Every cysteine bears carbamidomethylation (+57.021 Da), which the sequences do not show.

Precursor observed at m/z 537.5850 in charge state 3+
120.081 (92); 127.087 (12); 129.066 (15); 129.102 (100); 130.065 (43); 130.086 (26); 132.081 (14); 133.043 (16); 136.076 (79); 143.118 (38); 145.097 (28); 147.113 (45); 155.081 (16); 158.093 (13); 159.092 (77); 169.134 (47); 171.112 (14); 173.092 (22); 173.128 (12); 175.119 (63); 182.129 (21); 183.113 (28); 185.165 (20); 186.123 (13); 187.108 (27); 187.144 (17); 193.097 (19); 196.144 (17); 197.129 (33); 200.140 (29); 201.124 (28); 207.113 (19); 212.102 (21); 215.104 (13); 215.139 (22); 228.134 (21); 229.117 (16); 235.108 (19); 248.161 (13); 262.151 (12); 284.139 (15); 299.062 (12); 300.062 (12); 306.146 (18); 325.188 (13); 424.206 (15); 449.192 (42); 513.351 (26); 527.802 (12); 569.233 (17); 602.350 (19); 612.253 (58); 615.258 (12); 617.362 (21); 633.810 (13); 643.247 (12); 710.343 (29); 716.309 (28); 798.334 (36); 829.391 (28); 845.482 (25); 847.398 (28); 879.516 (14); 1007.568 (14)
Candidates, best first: {"QLKPWCWYCNR": "fairly high"}
Chemical formula: C73H103N21O17S2 | Theoretical neutral mass: 1609.7282 Da | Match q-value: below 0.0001 | Source protein: BUB3-interacting and GLEBS motif-containing protein ZNF207 (ZNF207, O43670) | Order not fixed by the main ion series: Q1-C6, C9-N10
Peaks accounted for: imm(C(cam)) = 133.043, imm(Y) = 136.076, y1-NH3 = 158.093, imm(W) = 159.092, y1 = 175.119, y3 = 449.192, y4 = 612.253, y5 = 798.334

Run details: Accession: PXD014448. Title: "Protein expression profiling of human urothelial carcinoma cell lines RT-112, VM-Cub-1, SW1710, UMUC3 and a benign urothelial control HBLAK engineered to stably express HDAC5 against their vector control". Sample source (organism): Homo sapiens. The study examines how stable lentiviral overexpression of HDAC5 changes the proteome of four urothelial carcinoma cell lines (RT112, VM-Cub-1, SW1710, UM-UC-3), each compared with its vector-only control. A benign immortalized urothelial cell line (HBLAK) with vector only was included as a non-cancerous reference. Recorded for this sample: strain: SW1710; material: cultured cells; genotype: empty vector control; health: urothelial carcinoma; medium: DMEM GlutaMAX with 10% fetal calf serum. Cleaved with trypsin. MS2 spectra: HCD, acquired on Q Exactive.